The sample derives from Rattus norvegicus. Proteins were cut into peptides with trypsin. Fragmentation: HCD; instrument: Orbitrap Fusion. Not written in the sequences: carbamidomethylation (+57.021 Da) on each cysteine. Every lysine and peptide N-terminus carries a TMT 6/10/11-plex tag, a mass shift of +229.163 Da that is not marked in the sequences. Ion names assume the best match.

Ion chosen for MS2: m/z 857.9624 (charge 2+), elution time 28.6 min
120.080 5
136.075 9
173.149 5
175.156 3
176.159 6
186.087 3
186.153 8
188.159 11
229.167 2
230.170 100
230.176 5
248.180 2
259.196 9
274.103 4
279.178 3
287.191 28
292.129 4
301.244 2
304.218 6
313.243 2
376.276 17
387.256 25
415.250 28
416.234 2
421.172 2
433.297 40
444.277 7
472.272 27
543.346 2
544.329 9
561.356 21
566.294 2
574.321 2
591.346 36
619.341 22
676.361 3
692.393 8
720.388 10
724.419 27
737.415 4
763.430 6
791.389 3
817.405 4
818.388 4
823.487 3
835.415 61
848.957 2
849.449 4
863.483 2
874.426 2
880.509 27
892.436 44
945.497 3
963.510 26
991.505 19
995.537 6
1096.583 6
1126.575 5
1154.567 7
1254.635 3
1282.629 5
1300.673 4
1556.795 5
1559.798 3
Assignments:
376.28  y1
433.30  y2
561.36  y3
724.42  y4
823.49  y5
880.51  y6
995.54  y7
1096.58  y8
1300.67  y10
287.19  b1
415.25  b2
472.27  b3
619.34  b4
720.39  b5
835.42  b6
892.44  b7
991.51  b8
1154.57  b9
1282.63  b10
543.35  y3-H2O
544.33  y3-NH3
863.48  y6-NH3
817.41  b6-H2O
818.39  b6-NH3
874.43  b7-H2O
259.20  a1
387.26  a2
444.28  a3
591.35  a4
692.39  a5
963.51  a8
1126.58  a9
1254.64  a10
848.96  prec-H2O++
849.45  prec-NH3++
186.09  int QG
274.10  int TDG
292.13  int YQ
421.17  int GFTD
120.08  F immonium
136.08  Y immonium
230.17  cleaved tag
Likeliest peptide: GQGFTDGVYQGK (near certain, 99%)
Precursor mass error: +0.6 ppm
Bond coverage: 11 of 11
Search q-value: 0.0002
Protein: Ubiquitin carboxyl-terminal hydrolase CYLD (Cyld, Q66H62)
Position in protein: 173-184
Organism: Rattus norvegicus
Neutral mass: 1713.910 Da
Order not fixed by the main ion series: none